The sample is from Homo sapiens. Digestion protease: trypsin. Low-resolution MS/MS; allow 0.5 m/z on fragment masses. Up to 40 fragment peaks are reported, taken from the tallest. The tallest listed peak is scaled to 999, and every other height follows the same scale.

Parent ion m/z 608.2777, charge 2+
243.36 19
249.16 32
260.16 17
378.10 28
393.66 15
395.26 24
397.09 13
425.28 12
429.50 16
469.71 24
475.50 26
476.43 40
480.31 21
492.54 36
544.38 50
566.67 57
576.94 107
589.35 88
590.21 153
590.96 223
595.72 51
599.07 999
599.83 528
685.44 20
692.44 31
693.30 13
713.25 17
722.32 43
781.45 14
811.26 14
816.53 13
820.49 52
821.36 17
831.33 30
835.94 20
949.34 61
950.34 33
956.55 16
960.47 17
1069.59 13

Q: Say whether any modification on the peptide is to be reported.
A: No, there is none to report.

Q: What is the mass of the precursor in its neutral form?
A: It comes to 1214.541 Da, via (m/z − 1.00728) × 2.

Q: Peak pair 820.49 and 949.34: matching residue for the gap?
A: The gap comes to 128.85. The residue that fits is glutamate (E), residue mass 129.04.

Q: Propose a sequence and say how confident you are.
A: EHEQTDSEIK
Confidence in the match: firm
Competing matches: none

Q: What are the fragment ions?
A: 476.43 -> y_4, 692.44 -> y_6, 820.49 -> y_7, 949.34 -> y_8, 475.50 -> y_8²⁺, 249.16 -> b_2-H2O, 378.10 -> b_3-H2O, 722.32 -> b_6-H2O, 599.07 -> prec-H2O²⁺, 693.30 -> y_6 iso1, 821.36 -> y_7 iso1, 950.34 -> y_8 iso1

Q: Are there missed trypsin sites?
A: Count: 0.

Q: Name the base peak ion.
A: That peak, m/z 599.07, is prec-H2O²⁺: the whole peptide after loss of water.